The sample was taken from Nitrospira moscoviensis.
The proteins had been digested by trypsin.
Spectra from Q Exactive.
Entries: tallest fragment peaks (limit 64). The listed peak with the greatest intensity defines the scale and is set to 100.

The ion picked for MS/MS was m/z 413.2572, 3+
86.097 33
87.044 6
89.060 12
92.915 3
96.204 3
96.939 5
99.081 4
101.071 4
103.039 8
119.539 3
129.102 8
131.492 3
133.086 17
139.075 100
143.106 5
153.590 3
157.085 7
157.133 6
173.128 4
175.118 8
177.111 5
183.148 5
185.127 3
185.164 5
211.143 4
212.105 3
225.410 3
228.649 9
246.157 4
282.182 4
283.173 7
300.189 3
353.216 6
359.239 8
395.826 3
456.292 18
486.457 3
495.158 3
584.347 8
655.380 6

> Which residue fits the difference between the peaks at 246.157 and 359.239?
The gap amounts to 113.082; the matching residue is leucine or isoleucine (L/I) at residue mass 113.084.

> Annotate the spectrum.
175.118 y1; 246.157 y2; 359.239 y3; 456.292 y4; 228.649 y4^2; 584.347 y6; 655.380 y7; 185.127 b2; 353.216 b4-H2O; 157.133 a2; 282.182 API internal; 300.189 SVI internal; 86.097 Imm-L/I

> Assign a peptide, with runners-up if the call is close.
LAVSVIAGAPIAR (prob. 0.99)

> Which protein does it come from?
Pyrroline-5-carboxylate reductase (proC, A0A0K2G8X8), residues 96 to 108.